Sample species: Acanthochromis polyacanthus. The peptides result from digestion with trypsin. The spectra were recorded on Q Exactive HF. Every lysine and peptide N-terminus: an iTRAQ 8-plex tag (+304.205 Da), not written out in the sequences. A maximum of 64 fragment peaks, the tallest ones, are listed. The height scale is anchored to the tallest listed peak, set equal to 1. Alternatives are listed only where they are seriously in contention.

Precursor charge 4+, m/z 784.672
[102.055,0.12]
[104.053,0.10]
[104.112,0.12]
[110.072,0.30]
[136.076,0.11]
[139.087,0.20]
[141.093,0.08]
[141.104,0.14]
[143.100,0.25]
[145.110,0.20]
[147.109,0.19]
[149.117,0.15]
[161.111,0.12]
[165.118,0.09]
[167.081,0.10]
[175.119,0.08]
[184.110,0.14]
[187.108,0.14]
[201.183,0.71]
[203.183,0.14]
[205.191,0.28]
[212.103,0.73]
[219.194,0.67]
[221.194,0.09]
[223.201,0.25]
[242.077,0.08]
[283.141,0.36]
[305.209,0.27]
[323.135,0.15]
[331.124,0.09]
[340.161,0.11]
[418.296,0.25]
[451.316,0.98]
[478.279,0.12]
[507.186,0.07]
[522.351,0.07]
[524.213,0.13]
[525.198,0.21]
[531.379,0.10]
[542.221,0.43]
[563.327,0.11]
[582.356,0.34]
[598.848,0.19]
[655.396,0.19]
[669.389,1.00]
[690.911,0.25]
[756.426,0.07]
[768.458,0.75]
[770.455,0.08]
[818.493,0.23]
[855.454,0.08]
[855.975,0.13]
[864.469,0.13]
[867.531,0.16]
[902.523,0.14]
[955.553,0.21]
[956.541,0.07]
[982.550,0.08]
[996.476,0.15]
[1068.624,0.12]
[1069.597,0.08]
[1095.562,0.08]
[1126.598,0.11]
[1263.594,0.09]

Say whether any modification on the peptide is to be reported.
The answer is no.

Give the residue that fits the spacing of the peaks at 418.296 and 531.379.
The gap equals 113.083 and corresponds to leucine or isoleucine (L/I), which has a residue mass of 113.084.

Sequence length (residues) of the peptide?
The peptide has 25 residues.

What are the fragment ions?
- E immonium, 102.055
- M immonium, 104.053
- H immonium, 110.072
- VS internal, 187.108
- PN internal, 212.103
- PNA internal, 283.141
- whole tag, 305.209
- AGSD internal, 331.124
- PNAG internal, 340.161
- b1, 418.296
- y1, 451.316
- b6++, 478.279
- b2, 531.379
- PNAGSD internal, 542.221
- b8++, 563.327
- y2, 582.356
- b9++, 598.848
- b10++, 655.396
- y3, 669.389
- b11++, 690.911
- b12++, 756.426
- y4, 768.458
- b5, 818.493
- b14-H2O++, 855.454
- b14++, 864.469
- y5, 867.531
- b6, 955.553
- y6, 982.550
- b7, 1068.624
- y7, 1069.597
- y8, 1126.598

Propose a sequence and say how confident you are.
LLTGEHIGALAMSEPNAGSDVVSMK
P(correct): 99%

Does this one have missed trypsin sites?
No site was missed.

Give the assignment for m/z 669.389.
The identity of the m/z 669.389 peak is y3: the last 3 residues (SMK), charge 1+.